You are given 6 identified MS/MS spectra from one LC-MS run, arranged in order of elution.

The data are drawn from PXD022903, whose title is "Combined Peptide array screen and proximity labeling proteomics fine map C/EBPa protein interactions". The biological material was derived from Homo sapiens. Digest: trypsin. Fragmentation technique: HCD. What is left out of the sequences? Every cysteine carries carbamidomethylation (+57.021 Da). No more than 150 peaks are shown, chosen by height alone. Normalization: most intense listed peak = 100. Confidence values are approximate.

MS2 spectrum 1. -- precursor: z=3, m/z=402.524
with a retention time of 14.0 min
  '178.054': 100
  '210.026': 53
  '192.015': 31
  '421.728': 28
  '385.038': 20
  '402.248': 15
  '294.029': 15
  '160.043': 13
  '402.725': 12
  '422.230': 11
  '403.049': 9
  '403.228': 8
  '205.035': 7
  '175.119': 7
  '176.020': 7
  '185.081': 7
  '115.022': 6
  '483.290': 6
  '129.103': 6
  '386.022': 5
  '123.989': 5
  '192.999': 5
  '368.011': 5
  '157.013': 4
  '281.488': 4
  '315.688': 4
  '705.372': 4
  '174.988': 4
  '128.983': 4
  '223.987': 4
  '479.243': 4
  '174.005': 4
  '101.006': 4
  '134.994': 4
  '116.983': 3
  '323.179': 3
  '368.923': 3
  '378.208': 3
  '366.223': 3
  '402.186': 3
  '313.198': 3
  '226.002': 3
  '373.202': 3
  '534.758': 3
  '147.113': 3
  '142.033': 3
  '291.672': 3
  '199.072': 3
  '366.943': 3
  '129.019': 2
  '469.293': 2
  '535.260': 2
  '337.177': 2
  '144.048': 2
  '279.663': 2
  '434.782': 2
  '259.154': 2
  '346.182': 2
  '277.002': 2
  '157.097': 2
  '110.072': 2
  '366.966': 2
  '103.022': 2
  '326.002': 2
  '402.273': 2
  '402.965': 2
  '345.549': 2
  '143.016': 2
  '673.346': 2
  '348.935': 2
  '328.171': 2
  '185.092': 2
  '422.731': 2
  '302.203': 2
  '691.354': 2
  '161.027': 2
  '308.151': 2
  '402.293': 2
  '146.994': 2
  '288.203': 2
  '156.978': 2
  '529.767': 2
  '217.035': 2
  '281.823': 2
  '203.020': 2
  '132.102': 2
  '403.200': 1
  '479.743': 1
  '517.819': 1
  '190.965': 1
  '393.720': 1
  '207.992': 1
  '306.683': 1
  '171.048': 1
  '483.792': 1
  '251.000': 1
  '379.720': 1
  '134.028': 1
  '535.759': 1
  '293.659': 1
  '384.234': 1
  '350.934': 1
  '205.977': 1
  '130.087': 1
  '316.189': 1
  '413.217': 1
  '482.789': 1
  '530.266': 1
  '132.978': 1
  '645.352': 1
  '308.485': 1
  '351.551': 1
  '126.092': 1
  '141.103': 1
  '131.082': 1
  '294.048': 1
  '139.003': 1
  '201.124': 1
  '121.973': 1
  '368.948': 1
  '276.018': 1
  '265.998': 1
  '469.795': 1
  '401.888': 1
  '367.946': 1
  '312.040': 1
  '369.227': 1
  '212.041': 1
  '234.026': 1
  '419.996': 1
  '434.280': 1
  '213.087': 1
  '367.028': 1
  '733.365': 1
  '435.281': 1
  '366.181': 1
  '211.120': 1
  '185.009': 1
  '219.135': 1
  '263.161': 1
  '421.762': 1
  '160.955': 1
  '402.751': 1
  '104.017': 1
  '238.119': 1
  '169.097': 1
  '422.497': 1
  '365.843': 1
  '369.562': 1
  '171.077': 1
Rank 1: M[Oxidation]TDPDEVARR
ID confidence: strong, 90%
Competing matches: n/a
Modifications: oxidation on M1
Neutral mass: 1204.550 Da
Ion assignments: 175.119: y1+ | 185.092: b2-CH4SO+ | 281.488: y7+++ | 281.823: y7+++ isotope | 306.683: y5-H2O++ | 315.688: y5++ | 316.189: y5++ isotope | 373.202: y6++ | 413.217: y7-NH3++ | 421.728: y7++ | 422.230: y7++ isotope | 422.731: y7++ 2nd isotope | 479.243: y8++ | 479.743: y8++ isotope | 529.767: y9++ | 530.266: y9++ isotope

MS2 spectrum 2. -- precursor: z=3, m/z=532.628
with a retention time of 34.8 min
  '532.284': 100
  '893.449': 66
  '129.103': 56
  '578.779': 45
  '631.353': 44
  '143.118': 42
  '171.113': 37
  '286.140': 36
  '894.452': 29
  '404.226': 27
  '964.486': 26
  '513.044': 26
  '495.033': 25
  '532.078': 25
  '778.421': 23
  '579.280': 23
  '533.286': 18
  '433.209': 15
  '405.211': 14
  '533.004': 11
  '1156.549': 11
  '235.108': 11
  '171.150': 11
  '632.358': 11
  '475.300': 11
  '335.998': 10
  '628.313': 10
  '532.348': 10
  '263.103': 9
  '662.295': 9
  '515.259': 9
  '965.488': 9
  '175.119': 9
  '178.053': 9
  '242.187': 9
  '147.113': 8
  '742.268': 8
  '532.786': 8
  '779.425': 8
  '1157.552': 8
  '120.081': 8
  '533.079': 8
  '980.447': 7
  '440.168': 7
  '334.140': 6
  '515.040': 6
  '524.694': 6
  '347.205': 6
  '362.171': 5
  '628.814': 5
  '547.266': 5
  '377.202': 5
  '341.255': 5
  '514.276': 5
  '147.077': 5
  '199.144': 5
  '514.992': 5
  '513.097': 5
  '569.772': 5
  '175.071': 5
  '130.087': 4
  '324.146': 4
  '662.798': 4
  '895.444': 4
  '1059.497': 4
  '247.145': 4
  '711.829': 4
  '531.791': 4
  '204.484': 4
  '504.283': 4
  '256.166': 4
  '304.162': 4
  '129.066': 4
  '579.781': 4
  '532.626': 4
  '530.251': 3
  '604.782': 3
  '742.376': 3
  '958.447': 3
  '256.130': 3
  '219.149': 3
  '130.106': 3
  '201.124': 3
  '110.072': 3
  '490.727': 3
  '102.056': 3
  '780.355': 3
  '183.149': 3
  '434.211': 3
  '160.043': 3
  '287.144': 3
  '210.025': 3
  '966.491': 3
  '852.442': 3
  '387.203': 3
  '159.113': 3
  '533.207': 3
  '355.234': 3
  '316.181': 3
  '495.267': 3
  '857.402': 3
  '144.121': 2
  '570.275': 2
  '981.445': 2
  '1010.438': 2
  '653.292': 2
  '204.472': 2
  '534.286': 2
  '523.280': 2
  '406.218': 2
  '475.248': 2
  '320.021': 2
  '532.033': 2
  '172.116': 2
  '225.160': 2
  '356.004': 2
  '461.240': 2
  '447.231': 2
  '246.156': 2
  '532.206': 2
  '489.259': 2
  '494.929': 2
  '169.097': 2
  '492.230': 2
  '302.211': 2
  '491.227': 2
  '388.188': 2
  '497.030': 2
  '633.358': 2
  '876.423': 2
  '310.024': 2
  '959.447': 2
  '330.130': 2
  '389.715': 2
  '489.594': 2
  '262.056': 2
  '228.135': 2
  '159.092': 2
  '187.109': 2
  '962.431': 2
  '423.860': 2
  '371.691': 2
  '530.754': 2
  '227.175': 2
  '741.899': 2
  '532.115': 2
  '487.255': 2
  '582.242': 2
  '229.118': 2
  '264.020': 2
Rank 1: LKVVPTTDHIDTEK
ID confidence: strong, 90%
Competing matches: n/a
Modifications: none
From protein: TIP41-like protein (TIPRL, O75663)
Position in protein: 127-140
Taxon: Homo sapiens
Neutral mass: 1594.862 Da
Ion assignments: 102.056: imm E | 110.072: imm H | 129.103: y1-H2O+ | 130.087: y1-NH3+ | 130.106: y1-H2O+ isotope | 147.113: y1+ | 225.160: b2-NH3+ | 242.187: b2+ | 341.255: b3+ | 371.691: y6++ | 377.202: y3+ | 492.230: y4+ | 494.929: y13+++ | 495.267: y13+++ isotope | 530.251: y9++ | 530.754: y9++ isotope | 532.626: p+++ | 569.772: y10-H2O++ | 570.275: y10-H2O++ isotope | 578.779: y10++ | 579.280: y10++ isotope | 579.781: y10++ 2nd isotope | 628.313: y11++ | 628.814: y11++ isotope | 741.899: y13++ | 742.376: y6+ | 857.402: y7+ | 958.447: y8+ | 959.447: y8+ isotope | 1059.497: y9+ | 1156.549: y10+ | 1157.552: y10+ isotope

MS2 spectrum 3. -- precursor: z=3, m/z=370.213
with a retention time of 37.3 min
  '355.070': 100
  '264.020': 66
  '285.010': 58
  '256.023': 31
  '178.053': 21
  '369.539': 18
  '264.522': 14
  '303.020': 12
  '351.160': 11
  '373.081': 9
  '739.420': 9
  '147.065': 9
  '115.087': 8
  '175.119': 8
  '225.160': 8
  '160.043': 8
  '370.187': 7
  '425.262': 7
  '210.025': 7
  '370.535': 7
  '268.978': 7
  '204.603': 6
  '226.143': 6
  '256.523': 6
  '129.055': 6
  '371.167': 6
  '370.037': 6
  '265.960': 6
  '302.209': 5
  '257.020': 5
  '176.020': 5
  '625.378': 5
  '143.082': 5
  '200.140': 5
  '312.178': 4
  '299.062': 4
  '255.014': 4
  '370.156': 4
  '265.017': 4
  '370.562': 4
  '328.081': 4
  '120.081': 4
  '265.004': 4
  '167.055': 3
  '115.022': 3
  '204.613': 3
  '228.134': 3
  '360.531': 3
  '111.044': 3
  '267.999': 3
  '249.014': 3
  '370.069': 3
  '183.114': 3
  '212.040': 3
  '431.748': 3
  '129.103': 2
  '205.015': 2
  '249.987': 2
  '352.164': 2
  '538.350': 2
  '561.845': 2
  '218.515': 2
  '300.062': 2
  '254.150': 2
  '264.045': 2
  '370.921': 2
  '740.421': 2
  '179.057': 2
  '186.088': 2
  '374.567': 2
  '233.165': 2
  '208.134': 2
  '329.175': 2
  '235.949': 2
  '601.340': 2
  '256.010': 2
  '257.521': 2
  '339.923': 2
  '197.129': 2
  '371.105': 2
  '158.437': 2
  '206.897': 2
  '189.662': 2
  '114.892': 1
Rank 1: AANLNSIIHR
ID confidence: strong, 90%
Competing matches: n/a
Modifications: none
From protein: Homeobox protein cut-like 1 (CUX1, P39880)
Position in protein: 1481-1490
Taxon: Homo sapiens
Neutral mass: 1107.617 Da
Ion assignments: 115.087: a2+ | 143.082: b2+ | 175.119: y1+ | 312.178: y2+ | 425.262: y3+ | 538.350: y4+ | 625.378: y5+ | 739.420: y6+ | 740.421: y6+ isotope

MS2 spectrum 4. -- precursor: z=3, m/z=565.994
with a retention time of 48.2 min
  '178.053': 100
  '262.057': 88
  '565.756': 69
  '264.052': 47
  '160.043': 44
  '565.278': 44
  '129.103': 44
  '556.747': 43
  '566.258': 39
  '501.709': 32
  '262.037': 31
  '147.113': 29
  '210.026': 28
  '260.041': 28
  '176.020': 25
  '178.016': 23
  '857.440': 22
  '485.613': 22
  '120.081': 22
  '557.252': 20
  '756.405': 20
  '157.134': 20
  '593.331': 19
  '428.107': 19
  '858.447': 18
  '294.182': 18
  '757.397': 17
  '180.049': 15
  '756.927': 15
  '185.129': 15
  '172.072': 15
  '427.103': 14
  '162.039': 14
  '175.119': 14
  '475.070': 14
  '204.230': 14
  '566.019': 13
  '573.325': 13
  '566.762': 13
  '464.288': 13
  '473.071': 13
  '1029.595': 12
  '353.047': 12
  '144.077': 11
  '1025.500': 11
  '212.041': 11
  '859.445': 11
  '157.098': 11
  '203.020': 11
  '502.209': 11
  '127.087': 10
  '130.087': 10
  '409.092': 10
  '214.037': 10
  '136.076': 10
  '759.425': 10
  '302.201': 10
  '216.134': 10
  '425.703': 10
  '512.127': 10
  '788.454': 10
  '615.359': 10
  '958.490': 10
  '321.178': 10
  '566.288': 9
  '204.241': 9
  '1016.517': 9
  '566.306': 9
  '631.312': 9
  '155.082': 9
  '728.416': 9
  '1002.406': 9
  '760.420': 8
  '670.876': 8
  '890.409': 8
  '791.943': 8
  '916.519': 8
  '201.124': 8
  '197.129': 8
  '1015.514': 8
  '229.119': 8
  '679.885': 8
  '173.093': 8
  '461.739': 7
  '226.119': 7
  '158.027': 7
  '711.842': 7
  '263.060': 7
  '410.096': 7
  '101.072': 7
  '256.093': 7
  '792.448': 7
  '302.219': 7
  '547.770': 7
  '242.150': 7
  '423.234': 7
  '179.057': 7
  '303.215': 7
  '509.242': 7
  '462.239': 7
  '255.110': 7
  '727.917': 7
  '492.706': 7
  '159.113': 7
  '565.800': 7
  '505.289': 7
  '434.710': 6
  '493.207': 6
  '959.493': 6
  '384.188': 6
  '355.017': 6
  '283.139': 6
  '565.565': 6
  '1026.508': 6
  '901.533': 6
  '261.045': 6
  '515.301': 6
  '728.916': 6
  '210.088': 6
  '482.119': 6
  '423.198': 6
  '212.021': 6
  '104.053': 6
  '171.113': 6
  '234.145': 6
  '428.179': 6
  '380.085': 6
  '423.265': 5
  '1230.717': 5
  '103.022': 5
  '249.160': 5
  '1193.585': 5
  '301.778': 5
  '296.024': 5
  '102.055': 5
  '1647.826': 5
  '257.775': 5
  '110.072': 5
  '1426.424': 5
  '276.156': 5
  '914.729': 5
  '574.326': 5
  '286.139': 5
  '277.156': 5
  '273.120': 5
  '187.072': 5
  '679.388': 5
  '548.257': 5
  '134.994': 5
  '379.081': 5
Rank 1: LAGPQTVQLSKPSLEK
ID confidence: strong, 90%
Competing matches: n/a
Modifications: none
From protein: PHD finger protein 21A (PHF21A, Q96BD5)
Position in protein: 315-330
Taxon: Homo sapiens
Neutral mass: 1694.960 Da
Ion assignments: 101.072: imm Q | 102.055: imm E | 129.103: y1-H2O+ | 130.087: y1-NH3+ | 147.113: y1+ | 157.134: a2+ | 185.129: b2+ | 242.150: b3+ | 276.156: y2+ | 485.613: y13+++ | 515.301: y9++ | 573.325: y5+ | 574.326: y5+ isotope | 615.359: y11++ | 670.876: y12-NH3++ | 679.388: y12++ | 679.885: y12++ isotope | 727.917: y13++ | 728.416: y13++ isotope | 728.916: y13++ 2nd isotope | 788.454: y7+ | 791.943: y15++ | 792.448: y15++ isotope | 901.533: y8+ | 1029.595: y9+
Looks chimeric with: NGTTYEGIFK [z=2] - 172.072: b2+ | 273.120: b3+ | 294.182: y2+ | 464.288: y4+ | 593.331: y5+ | 857.440: y7+ | 958.490: y8+ | 1015.514: y9+

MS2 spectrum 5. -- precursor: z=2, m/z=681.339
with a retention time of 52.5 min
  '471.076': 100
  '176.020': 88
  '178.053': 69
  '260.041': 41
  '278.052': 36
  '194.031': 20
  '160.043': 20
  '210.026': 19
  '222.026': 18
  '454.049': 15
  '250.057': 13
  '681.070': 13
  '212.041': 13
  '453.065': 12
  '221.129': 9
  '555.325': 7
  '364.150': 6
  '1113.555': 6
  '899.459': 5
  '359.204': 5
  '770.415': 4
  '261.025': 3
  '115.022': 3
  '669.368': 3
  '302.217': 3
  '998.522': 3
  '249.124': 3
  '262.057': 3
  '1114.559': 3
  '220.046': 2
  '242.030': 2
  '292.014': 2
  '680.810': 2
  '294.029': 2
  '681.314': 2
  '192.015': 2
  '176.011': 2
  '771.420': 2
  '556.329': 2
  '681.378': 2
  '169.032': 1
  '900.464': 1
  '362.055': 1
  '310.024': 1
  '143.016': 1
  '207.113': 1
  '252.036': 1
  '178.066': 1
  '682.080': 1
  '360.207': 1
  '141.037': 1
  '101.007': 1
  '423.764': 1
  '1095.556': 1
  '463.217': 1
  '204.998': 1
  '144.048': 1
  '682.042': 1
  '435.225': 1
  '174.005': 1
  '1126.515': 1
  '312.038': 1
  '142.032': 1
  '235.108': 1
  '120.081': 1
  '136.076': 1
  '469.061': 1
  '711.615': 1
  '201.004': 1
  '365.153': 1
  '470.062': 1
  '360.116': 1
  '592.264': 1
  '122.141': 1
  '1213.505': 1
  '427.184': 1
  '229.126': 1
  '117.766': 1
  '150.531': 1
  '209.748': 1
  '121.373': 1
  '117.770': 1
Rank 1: TFDVETNPVPSR
ID confidence: strong, 90%
Competing matches: n/a
Modifications: none
From protein: Zinc finger protein 12 (ZNF12, P17014)
Position in protein: 120-131
Taxon: Homo sapiens
Neutral mass: 1360.663 Da
Ion assignments: 120.081: imm F | 221.129: a2+ | 249.124: b2+ | 359.204: y3+ | 360.207: y3+ isotope | 364.150: b3+ | 365.153: b3+ isotope | 435.225: a4+ | 463.217: b4+ | 555.325: y5+ | 556.329: y5+ isotope | 592.264: b5+ | 669.368: y6+ | 770.415: y7+ | 771.420: y7+ isotope | 899.459: y8+ | 900.464: y8+ isotope | 998.522: y9+ | 1113.555: y10+ | 1114.559: y10+ isotope

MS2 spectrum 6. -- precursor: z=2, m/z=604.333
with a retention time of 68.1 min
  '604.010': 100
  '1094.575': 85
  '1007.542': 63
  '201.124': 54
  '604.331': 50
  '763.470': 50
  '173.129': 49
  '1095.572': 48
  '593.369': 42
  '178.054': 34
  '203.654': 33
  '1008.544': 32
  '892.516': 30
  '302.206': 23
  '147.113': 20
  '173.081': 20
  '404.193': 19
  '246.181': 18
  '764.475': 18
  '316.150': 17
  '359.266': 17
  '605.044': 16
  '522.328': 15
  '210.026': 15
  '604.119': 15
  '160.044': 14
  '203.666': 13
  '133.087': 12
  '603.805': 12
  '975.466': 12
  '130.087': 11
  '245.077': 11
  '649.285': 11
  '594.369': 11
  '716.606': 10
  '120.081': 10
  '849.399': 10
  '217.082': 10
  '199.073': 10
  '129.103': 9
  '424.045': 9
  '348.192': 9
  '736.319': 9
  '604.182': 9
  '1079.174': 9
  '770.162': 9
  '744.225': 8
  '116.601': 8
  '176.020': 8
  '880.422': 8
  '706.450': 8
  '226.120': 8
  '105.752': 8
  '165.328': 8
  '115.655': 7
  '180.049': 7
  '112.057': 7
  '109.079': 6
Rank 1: ISDEGIAYLVK
ID confidence: very strong, 99%
Competing matches: n/a
Modifications: none
From protein: Replication factor C subunit 4 (RFC4, P35249)
Position in protein: 222-232
Taxon: Homo sapiens
Neutral mass: 1206.651 Da
Ion assignments: 129.103: y1-H2O+ | 130.087: y1-NH3+ | 147.113: y1+ | 173.129: a2+ | 201.124: b2+ | 217.082: internal DE-CO | 245.077: internal DE | 246.181: y2+ | 316.150: b3+ | 348.192: internal IAY | 359.266: y3+ | 522.328: y4+ | 593.369: y5+ | 594.369: y5+ isotope | 604.331: p++ | 706.450: y6+ | 763.470: y7+ | 764.475: y7+ isotope | 849.399: b8+ | 892.516: y8+ | 1007.542: y9+ | 1008.544: y9+ isotope | 1094.575: y10+ | 1095.572: y10+ isotope